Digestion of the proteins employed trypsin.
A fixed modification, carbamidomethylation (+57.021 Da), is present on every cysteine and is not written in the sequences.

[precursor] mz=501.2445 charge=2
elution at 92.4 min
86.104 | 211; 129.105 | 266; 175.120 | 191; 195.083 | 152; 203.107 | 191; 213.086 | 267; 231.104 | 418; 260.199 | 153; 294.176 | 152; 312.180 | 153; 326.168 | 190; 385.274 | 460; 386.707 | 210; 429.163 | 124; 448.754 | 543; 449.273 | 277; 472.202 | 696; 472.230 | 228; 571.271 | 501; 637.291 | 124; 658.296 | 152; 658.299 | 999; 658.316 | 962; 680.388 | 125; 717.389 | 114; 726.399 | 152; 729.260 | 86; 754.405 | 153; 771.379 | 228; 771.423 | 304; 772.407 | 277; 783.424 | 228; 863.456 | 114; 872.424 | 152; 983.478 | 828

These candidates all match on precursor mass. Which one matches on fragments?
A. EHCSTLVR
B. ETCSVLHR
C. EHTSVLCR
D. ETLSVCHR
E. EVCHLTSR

ETLSVCHR (D).

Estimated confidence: 0.99
Identified fragments: 175.120: y1, 213.086: b2-H2O, 312.180: y2, 326.168: b3-H2O, 472.202: y3, 571.271: y4, 658.316: y5, 771.379: y6, 872.424: y7